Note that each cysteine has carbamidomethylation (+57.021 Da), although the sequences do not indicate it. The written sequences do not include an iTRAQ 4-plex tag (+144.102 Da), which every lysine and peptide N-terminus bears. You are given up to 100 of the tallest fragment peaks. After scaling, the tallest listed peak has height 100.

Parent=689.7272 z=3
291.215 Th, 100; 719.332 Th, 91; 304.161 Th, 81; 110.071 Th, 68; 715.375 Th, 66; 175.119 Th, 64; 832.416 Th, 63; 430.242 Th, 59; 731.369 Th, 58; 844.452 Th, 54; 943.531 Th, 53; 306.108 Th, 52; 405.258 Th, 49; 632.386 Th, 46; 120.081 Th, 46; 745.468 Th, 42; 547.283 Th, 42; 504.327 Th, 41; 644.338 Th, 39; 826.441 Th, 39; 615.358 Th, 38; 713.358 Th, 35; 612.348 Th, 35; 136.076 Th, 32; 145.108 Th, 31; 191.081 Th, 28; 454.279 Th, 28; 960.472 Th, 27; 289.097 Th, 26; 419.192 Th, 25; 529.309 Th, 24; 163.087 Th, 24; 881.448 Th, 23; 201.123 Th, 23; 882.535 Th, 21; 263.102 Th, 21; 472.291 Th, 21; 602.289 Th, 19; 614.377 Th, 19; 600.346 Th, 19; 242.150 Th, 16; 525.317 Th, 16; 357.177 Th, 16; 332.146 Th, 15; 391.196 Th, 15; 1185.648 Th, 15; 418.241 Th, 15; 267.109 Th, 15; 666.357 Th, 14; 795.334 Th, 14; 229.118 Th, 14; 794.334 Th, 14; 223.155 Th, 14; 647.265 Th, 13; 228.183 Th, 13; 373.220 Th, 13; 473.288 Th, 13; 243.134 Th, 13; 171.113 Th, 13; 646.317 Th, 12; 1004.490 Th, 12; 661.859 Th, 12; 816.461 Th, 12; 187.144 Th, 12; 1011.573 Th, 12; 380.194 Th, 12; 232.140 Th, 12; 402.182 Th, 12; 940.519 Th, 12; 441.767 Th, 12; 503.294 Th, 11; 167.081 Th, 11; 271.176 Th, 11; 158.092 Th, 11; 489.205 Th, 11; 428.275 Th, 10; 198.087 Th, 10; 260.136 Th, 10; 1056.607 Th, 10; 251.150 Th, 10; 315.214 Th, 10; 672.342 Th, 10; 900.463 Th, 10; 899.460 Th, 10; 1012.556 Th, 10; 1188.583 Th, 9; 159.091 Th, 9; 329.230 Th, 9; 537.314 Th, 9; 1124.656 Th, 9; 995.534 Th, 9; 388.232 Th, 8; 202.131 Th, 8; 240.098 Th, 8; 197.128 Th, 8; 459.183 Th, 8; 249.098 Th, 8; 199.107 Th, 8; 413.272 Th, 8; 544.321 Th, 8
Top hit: GLDVDSLVIEHIQVNK, 0.99
PTMs: only the fixed ones; Monoisotopic mass: 2066.1615 Da; Protein match: Large ribosomal subunit protein uL22 (Rpl17, Q9CPR4); Protein's organism: Mus musculus; Measured neutral mass: 2066.160 Da; Order not shown by the fragments: none
Assignments:
291.22  y1
110.07  imm(H)
430.24  b3
731.37  b6
844.45  b7
943.53  b8
405.26  y2
632.39  y4
745.47  y5
504.33  y3
644.34  b5
826.44  b7-H2O
615.36  y4-NH3
713.36  b6-H2O
145.11  tag ion
529.31  b4
882.54  y6
614.38  y4-H2O
1185.65  b10
661.86  b11++
816.46  a7
1011.57  y7
380.19  internal IEH
441.77  y6++
1056.61  b9
315.21  b2
1124.66  y8
388.23  y2-NH3
202.13  b1

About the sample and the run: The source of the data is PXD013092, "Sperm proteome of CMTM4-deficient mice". Source species: Mus musculus. Experimental condition: material: sperm; itraq mix: Cmtm4 knockout and wild type. The protein sample was treated with trypsin for digestion. Tandem mass spectra were obtained on Q Exactive.